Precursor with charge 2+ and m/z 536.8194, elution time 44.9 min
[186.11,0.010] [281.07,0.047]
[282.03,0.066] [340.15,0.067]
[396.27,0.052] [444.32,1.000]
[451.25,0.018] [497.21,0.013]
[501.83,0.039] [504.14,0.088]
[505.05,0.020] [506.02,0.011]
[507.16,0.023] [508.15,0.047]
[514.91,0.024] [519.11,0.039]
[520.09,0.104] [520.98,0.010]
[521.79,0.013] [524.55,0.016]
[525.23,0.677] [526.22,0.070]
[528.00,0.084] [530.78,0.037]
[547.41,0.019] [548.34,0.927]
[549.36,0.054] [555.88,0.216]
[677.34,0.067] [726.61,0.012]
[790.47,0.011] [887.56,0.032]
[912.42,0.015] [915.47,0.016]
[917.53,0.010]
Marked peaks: 451.25 y1, 548.34 y2, 677.34 y3, 887.56 y5, 444.32 y5++, 396.27 b4, 525.23 b5, 507.16 b5-H2O, 528.00 parent-H2O++, 526.22 b5 isotope, 549.36 y2 isotope
Interpretation: GQPLEPK[TMTpro] (99%)
Elemental formula: C42[13C]7H82N10[15N]2O14
Calculated mass: 1071.6249 Da
Mass error: -0.6 ppm
Matched intensity: 76%
Bonds covered: 4 of 6
Measured neutral mass: 1071.624 Da
Stretches of unproven order: G1-Q2, P3-L4

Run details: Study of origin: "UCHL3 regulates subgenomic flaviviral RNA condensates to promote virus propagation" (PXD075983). The sample analysed here came from Homo sapiens. Cleavage enzyme: trypsin. The measurements used Q Exactive HF as the mass spectrometer and CID for fragmentation. Fragments were measured at unit resolution, so match them within 0.5 m/z.